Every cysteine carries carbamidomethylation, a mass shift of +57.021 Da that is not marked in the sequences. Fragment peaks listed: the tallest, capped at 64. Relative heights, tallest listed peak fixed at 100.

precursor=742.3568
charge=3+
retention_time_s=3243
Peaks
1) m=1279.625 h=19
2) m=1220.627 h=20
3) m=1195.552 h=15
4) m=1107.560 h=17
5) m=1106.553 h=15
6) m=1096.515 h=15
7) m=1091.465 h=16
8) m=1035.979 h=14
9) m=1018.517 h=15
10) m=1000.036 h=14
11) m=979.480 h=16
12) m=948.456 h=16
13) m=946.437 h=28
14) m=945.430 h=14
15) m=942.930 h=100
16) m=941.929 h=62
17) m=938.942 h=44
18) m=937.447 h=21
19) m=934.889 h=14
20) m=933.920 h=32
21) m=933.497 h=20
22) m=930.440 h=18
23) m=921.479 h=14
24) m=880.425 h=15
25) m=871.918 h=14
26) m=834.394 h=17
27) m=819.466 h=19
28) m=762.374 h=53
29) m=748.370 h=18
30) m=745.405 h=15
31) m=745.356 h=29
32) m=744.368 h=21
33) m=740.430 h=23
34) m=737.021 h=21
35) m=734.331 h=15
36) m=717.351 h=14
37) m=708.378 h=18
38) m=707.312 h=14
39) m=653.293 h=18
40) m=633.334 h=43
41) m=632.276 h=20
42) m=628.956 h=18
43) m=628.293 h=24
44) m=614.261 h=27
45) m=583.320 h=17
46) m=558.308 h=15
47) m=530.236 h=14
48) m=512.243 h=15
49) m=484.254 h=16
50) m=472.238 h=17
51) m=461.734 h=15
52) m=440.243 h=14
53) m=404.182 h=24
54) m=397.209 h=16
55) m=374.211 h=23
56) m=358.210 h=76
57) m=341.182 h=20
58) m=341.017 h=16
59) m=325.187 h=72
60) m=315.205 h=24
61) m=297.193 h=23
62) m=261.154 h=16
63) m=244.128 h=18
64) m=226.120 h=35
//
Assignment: no reliable match
Measured neutral mass: 2224.049 Da

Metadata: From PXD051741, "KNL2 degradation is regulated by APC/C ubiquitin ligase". Material from Arabidopsis thaliana was analysed. Experimental condition: extract: IgG bead affinity purification, in-gel tryptic digest. The protease used was trypsin. Instrument used: maXis.